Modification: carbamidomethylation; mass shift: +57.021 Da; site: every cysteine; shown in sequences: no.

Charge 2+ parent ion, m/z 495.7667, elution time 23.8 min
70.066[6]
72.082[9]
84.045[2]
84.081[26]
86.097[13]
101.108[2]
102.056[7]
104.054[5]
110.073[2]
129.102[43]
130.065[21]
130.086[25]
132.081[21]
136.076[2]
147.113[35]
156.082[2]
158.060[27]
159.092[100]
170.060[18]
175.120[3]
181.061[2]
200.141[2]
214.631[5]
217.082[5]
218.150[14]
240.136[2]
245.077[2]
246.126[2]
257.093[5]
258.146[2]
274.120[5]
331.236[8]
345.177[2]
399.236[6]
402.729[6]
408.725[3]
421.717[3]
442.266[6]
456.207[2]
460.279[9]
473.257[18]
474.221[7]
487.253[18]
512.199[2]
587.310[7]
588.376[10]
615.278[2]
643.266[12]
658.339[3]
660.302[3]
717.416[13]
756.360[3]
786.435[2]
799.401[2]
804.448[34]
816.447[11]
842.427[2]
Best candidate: WSEKEIAK [0.99]
Modifications: none
Mass error: +0.7 ppm
Explained intensity: 66%
Bond coverage: 7 of 7
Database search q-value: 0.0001
Source protein: Uncharacterized protein (DPMN_118122, A0A9D4JN80)
Location: 133-140
Neutral mass: 989.519 Da
Peak annotations: 159.092: W immonium; 129.102: y(1)-H2O; 147.113: y(1); 804.448: y(7); 84.081: K-NH3 immonium; 130.086: y(1)-NH3; 487.253: p-NH3++; 218.150: y(2); 717.416: y(6); 86.097: L/I immonium; 588.376: y(5); 460.279: y(4); 331.236: y(3); 102.056: E immonium; 474.221: internal-SEKE; 442.266: y(4)-H2O; 402.729: y(7)++; 217.082: internal-SE; 274.120: b(2); 660.302: b(5); 756.360: b(6)-NH3; 200.141: y(2)-H2O; 258.146: internal-EK; 345.177: internal-SEK; 246.126: a(2); 786.435: y(7)-H2O; 240.136: internal-EK-H2O; 84.045: E-H2O immonium; 101.108: K immonium

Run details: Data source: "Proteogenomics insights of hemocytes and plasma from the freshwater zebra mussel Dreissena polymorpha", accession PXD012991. The sample material stems from Dreissena polymorpha. The digest was prepared with trypsin. Measured on Q Exactive.